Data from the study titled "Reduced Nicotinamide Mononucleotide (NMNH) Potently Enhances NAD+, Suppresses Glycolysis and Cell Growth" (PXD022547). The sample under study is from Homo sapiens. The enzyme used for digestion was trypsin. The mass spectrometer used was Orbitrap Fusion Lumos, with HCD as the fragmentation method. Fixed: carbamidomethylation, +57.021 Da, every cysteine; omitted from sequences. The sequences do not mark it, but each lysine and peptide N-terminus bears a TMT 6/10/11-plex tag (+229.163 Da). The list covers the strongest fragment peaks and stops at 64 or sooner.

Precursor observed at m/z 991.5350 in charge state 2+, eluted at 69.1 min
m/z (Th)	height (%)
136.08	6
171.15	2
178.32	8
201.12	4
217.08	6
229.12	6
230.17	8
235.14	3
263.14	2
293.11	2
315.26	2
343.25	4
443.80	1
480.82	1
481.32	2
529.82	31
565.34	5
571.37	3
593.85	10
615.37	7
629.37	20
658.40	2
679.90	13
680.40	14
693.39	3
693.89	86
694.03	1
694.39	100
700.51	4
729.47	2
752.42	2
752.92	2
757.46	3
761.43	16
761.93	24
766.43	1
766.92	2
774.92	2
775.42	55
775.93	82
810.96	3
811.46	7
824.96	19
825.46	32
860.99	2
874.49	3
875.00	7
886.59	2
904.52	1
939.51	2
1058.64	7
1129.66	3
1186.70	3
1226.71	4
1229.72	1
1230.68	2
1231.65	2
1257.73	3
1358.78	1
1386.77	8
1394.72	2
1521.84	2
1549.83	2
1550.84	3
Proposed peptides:
#1 IKWGDAGAEYVVES	0.99
PTMs: only the fixed ones; Formula: C85[13C]8H142N18[15N]2O27; Intensity explained: 70%; Bond coverage: 10 of 13; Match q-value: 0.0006; Protein: Glyceraldehyde-3-phosphate dehydrogenase (GAPDH, P04406); Protein positions: 85-98; Taxon: Homo sapiens; Precursor neutral mass: 1981.055 Da; Termini: one end was not made by the enzyme; Order not shown by the fragments: G4-D5, A6-G7, E13-S14
Identified fragments:
- 343.25: b1
- 700.51: b2
- 886.59: b3
- 1058.64: b5
- 1186.70: b7
- 593.85: b7(2+)
- 1257.73: b8
- 629.37: b8(2+)
- 1386.77: b9
- 693.89: b9(2+)
- 1549.83: b10
- 775.42: b10(2+)
- 824.96: b11(2+)
- 874.49: b12(2+)
- 217.08: y2-18
- 766.43: b10-18(2+)
- 315.26: a1
- 1358.78: a9
- 1521.84: a10
- 136.08: imm. Y
- 230.17: tag ion
- 694.39: b9(2+) isotope
- 766.92: b10-18(2+) isotope
- 775.93: b10(2+) isotope
- 825.46: b11(2+) isotope
- 1550.84: b10 isotope